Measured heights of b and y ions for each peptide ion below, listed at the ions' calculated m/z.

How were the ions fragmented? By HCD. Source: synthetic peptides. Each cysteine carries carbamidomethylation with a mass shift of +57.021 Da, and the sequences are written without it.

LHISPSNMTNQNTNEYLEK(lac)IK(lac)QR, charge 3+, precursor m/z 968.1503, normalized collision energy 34
175.1190 377 y1
251.1503 779 b2
252.1505 85 y3++
303.1775 376 y2
364.2343 430 b3
451.2664 269 b4
503.2936 928 y3
612.2955 34 b11++
616.3777 626 y4
635.3511 40 b6
719.8408 27 b13++
749.3940 160 b7
816.4938 673 y5
841.3835 65 b15++
880.4346 204 b8
945.5364 999 y6
981.4822 124 b9
1058.6205 832 y7
1095.5251 162 b10
1221.6837 631 y8
1223.5837 119 b11
1337.6267 98 b12
1350.7263 276 y9
1438.6743 37 b13
1464.7693 248 y10
1565.8170 109 y11
1679.8599 65 y12

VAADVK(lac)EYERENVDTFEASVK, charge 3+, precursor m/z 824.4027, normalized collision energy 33
147.1128 295 y1
171.1128 999 b2
242.1499 171 b3
246.1812 222 y2
333.2133 434 y3
357.1768 538 b4
393.2056 122 b7++
404.2504 366 y4
456.2453 85 b5
533.2930 151 y5
680.3614 109 y6
697.8492 102 y12++
762.3704 77 y13++
781.4091 410 y7
843.9021 407 y14++
896.4234 337 b15++
896.4360 337 y8
908.4234 656 y15++
1008.4814 963 y16++
1058.0156 459 y17++
1109.5474 84 y10
1115.5292 496 y18++
1151.0477 716 y19++
1186.5663 386 y20++
1476.6965 73 b12

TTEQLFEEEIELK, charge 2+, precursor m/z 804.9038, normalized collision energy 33
147.1128 298 y1
203.1026 478 b2
260.1969 59 y2
332.1452 116 b3
460.2038 244 b4
573.2878 125 b5
1036.5198 999 y8
1149.6038 610 y9
1277.6624 191 y10
1406.7050 194 y11

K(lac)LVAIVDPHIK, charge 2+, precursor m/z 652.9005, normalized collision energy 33
147.1128 86 y1
260.1969 62 y2
314.2074 422 b2
397.2558 79 y3
413.2758 378 b3
484.3130 124 b4
494.3085 999 y4
523.3057 10 b9++
597.3970 28 b5
609.3355 78 y5
696.4655 8 b6
708.4039 118 y6
821.4880 132 y7
892.5251 395 y8
991.5935 479 y9
1045.6040 11 b9
1104.6776 85 y10

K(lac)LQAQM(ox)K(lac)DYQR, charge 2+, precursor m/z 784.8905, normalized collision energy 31
175.1190 593 y1
303.1775 222 y2
314.2074 969 b2
442.2660 999 b3
466.2408 492 y3
494.7602 73 b7++
513.3031 174 b4
564.2611 71 y8++
581.2678 401 y4
641.3617 97 b5
781.3839 233 y5
928.4193 472 y6
988.5132 19 b7
1056.4779 384 y7
1103.5402 65 b8
1127.5150 636 y8
1255.5736 697 y9
1266.6035 19 b9
1368.6576 73 y10

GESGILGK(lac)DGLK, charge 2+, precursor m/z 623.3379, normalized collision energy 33
147.1128 154 y1
187.0713 239 b2
260.1969 23 y2
274.1034 75 b3
317.2183 160 y3
331.1248 89 b4
401.7371 53 y7++
432.2453 131 y4
444.2089 107 b5
530.3058 17 y10++
557.2930 15 b6
632.3614 83 y5
689.3828 863 y6
802.4669 999 y7
915.5510 91 y8
972.5724 162 y9
1059.6045 239 y10

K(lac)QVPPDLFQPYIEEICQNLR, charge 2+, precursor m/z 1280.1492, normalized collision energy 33
175.1190 622 y1
288.2030 147 y2
329.1819 999 b2
428.2504 489 b3

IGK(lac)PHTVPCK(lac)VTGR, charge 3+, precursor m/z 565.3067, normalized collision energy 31
171.1128 158 b2
175.1190 671 y1
232.1404 98 y2
303.1739 279 b5++
316.6899 74 y5++
333.1881 688 y3
353.6978 360 b6++
371.2289 234 b3
396.7053 13 y6++
403.2320 274 b7++
432.2565 999 y4
451.7584 18 b8++
468.2816 8 b4
605.3406 164 b5
613.8192 24 y10++
632.3726 533 y5
706.3882 67 b6
805.4567 636 b7
902.5094 10 b8

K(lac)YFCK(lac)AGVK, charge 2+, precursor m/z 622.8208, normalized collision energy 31
147.1128 999 y1
246.1812 105 y2
303.2027 320 y3
364.1867 586 b2
374.2398 268 y4
511.2551 265 b3
522.7628 143 y8++
574.3559 384 y5
734.3865 20 y6
942.4390 11 b6
999.4604 26 b7